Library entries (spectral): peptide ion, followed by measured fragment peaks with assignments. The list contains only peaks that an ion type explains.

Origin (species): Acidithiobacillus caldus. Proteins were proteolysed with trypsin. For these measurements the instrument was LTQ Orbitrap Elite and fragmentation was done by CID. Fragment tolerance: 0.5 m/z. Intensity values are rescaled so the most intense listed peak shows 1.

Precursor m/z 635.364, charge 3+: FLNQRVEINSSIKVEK
822.82	1.00 <y(14)++>
623.77	0.50 <y(11)++>
879.77	0.27 <b(15)++>
758.37	0.18 <b(6)+>
887.48	0.18 <b(7)+>
233.21	0.17 <a(2)+>
616.46	0.16 <y(5)+>
548.89	0.13 <y(14)+++ or b(9)-H2O++>
601.51	0.11 <b(10)++>
703.40	0.11 <y(6)+>
815.27	0.10 <b(14)++>
904.54	0.09 <y(8)+>
765.58	0.09 <y(13)++ or b(13)++>
Confidence in the match: 99%

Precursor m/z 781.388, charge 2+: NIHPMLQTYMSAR
1197.67	1.00 <y(10)+>
668.02	0.69 <y(11)++>
659.10	0.58 <b(11)++ or y(11)-H2O++>
1198.60	0.47 <y(10)+ isotope>
347.20	0.21 <b(3)-H2O+>
365.22	0.21 <b(3)+>
599.48	0.13 <y(10)++>
1100.56	0.07 <y(9)+>
856.46	0.05 <y(7)+>
969.49	0.04 <y(8)+>
1334.65	0.04 <y(11)+>
728.44	0.03 <y(6)+>
706.41	0.03 <b(6)+>
1101.65	0.03 <y(9)+ isotope>
857.49	0.03 <y(7)+ isotope>
724.42	0.02 <y(12)++>
366.34	0.02 <b(3)+ isotope>
1335.74	0.02 <y(11)+ isotope>
834.47	0.01 <b(7)+>
970.51	0.01 <y(8)+ isotope>
627.35	0.01 <y(5)+>
593.35	0.01 <b(5)+>
Confidence in the match: 99%

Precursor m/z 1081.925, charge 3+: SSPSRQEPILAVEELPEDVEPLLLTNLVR
1038.70	1.00 <y(9)+>
1607.86	0.73 <y(14)+>
1167.70	0.57 <y(10)+>
1608.89	0.53 <y(14)+ isotope>
804.49	0.53 <y(14)++>
819.17	0.40 <b(15)++>
715.40	0.34 <y(6)+>
982.60	0.26 <b(9)+>
1168.75	0.26 <y(10)+ isotope>
1266.74	0.23 <y(11)+>
1166.58	0.19 <b(11)+>
1265.33	0.16 <b(23)++>
989.53	0.16 <b(18)++>
1095.63	0.15 <b(10)+>
772.38	0.14 <b(7)+>
602.33	0.14 <y(5)+>
1486.91	0.12 <y(26)++>
861.02	0.11 <y(15)++>
990.25	0.11 <y(17)++>
1103.87	0.10 <b(20)++>
1485.83	0.09 <b(27)++>
633.31	0.09 <b(12)++>
753.49	0.08 <b(14)-H2O++>
716.44	0.08 <y(6)+ isotope>
1209.04	0.08 <b(22)++>
795.46	0.08 <y(14)-H2O++>
Confidence in the match: 99%

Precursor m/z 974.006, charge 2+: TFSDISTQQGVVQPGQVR
556.27	1.00 <y(5)+>
684.35	0.66 <y(6)+>
1391.67	0.48 <b(13)+>
783.43	0.40 <y(7)+>
1263.59	0.29 <b(12)+>
939.53	0.27 <y(9)+>
1067.57	0.14 <y(10)+>
1245.60	0.14 <b(12)-H2O+>
1164.51	0.14 <b(11)+>
1383.71	0.13 <y(13)+>
1373.67	0.12 <b(13)-H2O+>
1146.52	0.09 <b(11)-H2O+>
1392.66	0.09 <b(13)+ isotope>
1296.70	0.08 <y(12)+>
667.31	0.07 <y(6)-NH3+>
1195.67	0.06 <y(11)+>
557.16	0.06 <y(5)+ isotope>
1008.46	0.06 <b(9)+>
666.34	0.05 <y(6)-H2O+>
882.51	0.05 <y(8)+>
880.39	0.05 <b(8)+>
1772.84	0.05 <b(17)+>
685.31	0.04 <y(6)+ isotope>
1264.52	0.04 <b(12)+ isotope>
940.49	0.04 <y(9)+ isotope>
784.37	0.04 <y(7)+ isotope>
862.34	0.03 <b(8)-H2O+>
990.40	0.03 <b(9)-H2O+>
1673.89	0.03 <b(16)+>
539.25	0.02 <y(5)-NH3+>
564.25	0.02 <b(5)+>
1065.48	0.02 <b(10)+>
546.21	0.02 <b(5)-H2O+>
1050.55	0.02 <y(10)-NH3+>
1384.70	0.02 <y(13)+ isotope>
459.16	0.02 <y(4)+>
651.25	0.02 <b(6)+>
1068.55	0.02 <y(10)+ isotope>
734.28	0.02 <b(7)-H2O+>
1047.43	0.01 <b(10)-H2O+>
Confidence in the match: 99%